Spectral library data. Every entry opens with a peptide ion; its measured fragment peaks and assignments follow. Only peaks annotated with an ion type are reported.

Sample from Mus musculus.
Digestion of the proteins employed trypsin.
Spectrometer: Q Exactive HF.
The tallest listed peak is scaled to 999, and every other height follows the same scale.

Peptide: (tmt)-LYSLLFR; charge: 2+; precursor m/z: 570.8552
112.088	115	Imm-R-NH3
120.081	954	Imm-F
136.076	173	Imm-Y
158.093	252	y1-NH3
175.119	850	y1
230.171	999	whole tag
305.161	291	y2-NH3
315.260	190	a1
322.188	116	y2
343.255	318	b1
346.176	184	int(YSL-H2O)
364.188	130	int(YSL)
418.246	121	y3-NH3
478.325	87	a2
506.319	323	b2
548.358	91	y4
561.851	154	precursor-H2O(2+)
565.355	107	a3
575.340	199	b3-H2O
593.351	957	b3
635.388	111	y5
678.442	215	a4
688.427	144	b4-H2O
706.435	627	b4
798.455	237	y6
819.519	224	b5
Certainty: 99%

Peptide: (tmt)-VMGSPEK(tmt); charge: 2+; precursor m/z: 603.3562
102.056	65	Imm-E
230.171	999	whole tag
301.244	154	a1
329.239	167	b1
376.276	340	y1
460.280	82	b2
517.302	69	b3
689.404	39	y4
746.425	69	y5
877.464	111	y6
Certainty: 95%